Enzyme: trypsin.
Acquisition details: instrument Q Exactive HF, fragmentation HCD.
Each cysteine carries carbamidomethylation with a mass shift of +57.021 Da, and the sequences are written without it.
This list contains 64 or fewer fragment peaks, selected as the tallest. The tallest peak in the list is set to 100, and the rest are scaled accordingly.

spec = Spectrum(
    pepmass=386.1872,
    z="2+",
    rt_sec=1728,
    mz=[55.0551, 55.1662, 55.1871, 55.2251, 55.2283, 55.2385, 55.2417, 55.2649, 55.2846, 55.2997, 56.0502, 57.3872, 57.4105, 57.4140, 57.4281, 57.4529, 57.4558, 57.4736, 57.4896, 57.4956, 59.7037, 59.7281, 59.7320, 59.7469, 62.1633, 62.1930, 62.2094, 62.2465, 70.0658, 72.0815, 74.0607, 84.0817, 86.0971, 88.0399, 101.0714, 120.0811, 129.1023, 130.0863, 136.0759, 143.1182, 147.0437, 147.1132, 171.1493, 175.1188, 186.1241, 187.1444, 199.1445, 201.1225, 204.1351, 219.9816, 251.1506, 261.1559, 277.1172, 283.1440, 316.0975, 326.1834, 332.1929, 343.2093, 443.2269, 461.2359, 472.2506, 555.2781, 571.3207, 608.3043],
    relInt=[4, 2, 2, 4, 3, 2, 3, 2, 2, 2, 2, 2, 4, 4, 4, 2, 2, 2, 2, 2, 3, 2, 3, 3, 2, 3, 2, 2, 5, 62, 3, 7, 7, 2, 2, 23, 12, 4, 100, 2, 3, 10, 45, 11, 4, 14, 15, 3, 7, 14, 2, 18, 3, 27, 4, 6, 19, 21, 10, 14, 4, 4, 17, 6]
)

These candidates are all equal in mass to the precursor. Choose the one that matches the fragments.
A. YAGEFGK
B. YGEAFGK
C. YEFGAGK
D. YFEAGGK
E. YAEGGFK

It is D, YFEAGGK. The matched b and y ions number 3 for A, 3 for B, 4 for C, 6 for D and 2 for E.

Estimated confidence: 0.99
Peak assignments:
immonium K-17: 84.0817
immonium F: 120.0811
y1-18: 129.1023
y1-17: 130.0863
immonium Y: 136.0759
y1: 147.1132
y2-18: 186.1241
y2: 204.1351
y3: 261.1559
internal FE: 277.1172
a2: 283.1440
y4: 332.1929
y5-18: 443.2269
y5: 461.2359
y6: 608.3043